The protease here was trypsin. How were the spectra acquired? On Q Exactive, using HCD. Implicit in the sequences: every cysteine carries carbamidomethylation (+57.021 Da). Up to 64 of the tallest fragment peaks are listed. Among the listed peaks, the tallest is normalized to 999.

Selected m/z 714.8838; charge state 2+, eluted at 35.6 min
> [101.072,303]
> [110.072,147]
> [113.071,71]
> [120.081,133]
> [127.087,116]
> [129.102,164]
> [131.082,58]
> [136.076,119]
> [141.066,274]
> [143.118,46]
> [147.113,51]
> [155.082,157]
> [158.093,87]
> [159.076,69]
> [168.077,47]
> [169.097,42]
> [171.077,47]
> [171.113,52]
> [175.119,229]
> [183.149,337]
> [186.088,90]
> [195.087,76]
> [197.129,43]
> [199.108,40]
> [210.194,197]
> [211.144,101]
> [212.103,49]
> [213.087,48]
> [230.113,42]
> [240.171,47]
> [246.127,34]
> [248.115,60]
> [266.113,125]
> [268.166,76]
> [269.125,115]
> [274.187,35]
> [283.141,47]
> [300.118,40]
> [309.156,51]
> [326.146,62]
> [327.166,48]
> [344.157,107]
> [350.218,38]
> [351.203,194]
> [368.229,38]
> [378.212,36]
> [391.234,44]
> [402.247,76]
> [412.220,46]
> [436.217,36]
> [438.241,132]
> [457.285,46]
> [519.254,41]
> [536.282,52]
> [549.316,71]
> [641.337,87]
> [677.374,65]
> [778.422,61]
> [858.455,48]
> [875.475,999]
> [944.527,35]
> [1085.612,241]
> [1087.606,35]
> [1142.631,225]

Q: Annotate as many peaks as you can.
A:
175.12 y1
274.19 y2
402.25 y4
549.32 y5
677.37 y6
778.42 y7
875.48 y8
438.24 y8++
1085.61 y10
1142.63 y11
159.08 b2
344.16 b4
158.09 y1-NH3
858.46 y8-NH3
141.07 b2-H2O
269.13 b3-H2O
326.15 b4-H2O
536.28 b6-H2O
131.08 a2
127.09 int. GP-CO
143.12 int. AV-CO
155.08 int. GP
171.11 int. AV
183.15 int. PI-CO
186.09 int. QG
199.11 int. PT
211.14 int. PI
212.10 int. TQ-H2O
230.11 int. TQ
268.17 int. GPI
283.14 int. QGP
309.16 int. PTQ-H2O
327.17 int. PTQ
101.07 imm(Q)
120.08 imm(F)

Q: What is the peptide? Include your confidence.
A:
#1 GTQGPIPTQFGAVR	99%

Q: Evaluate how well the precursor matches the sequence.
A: The calculated m/z is 714.8833, so the error is +0.7 ppm.